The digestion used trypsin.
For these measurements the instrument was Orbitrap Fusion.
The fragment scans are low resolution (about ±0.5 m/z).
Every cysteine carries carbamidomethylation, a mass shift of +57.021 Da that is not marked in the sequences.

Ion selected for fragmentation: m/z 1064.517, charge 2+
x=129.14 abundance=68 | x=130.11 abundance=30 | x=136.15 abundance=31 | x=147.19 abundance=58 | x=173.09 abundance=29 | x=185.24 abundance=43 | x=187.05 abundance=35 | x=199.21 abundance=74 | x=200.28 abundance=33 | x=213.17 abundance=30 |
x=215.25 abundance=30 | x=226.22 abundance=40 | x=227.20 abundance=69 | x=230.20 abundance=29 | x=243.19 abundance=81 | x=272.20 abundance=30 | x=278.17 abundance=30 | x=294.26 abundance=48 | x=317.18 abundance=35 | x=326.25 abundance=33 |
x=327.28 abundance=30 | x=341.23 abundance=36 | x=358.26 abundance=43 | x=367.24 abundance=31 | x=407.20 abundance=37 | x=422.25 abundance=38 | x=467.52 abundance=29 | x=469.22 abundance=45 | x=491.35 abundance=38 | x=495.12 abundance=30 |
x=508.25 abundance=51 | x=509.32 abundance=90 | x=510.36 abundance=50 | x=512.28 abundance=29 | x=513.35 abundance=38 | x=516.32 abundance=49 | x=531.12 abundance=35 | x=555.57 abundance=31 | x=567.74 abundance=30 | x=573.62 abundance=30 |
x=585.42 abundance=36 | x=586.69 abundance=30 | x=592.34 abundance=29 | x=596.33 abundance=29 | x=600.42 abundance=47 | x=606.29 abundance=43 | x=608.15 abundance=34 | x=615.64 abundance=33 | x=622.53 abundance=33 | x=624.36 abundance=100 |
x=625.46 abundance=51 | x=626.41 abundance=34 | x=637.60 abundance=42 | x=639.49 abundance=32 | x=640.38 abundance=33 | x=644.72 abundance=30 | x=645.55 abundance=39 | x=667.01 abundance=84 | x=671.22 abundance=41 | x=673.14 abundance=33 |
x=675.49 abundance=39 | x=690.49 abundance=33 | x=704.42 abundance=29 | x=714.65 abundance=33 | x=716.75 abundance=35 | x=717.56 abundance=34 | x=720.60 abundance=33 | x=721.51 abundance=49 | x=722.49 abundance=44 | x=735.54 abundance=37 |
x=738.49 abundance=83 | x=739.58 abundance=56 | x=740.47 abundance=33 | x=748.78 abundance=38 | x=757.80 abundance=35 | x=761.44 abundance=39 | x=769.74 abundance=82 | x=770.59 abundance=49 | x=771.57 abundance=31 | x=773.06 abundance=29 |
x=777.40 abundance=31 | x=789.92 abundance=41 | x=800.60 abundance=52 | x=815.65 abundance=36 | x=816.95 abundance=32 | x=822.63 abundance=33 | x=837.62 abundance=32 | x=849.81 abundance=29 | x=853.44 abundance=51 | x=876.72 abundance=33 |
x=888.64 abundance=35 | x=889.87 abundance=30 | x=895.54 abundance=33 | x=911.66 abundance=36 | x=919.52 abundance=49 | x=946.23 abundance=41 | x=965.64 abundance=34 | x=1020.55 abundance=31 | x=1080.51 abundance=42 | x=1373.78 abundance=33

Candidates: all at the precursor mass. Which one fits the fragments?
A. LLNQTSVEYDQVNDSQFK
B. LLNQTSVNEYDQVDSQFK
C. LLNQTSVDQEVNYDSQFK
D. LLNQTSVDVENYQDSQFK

LLNQTSVEYDQVNDSQFK, option A. Matched b and y fragment ions: 13 for A, 8 for B, 8 for C and 8 for D.

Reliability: very high, 99%
Fragment matches: {"129.14": "y1-H2O", "136.15": "Y immonium", "147.19": "y1", "199.21": "a2", "227.20": "b2", "294.26": "y2", "341.23": "b3", "422.25": "y3", "509.32": "y4", "622.53": "y10^2+", "624.36": "y5", "625.46": "y5 M+1", "640.38": "b6-NH3", "738.49": "y6 or b7-H2O", "965.64": "y8", "1080.51": "y9"}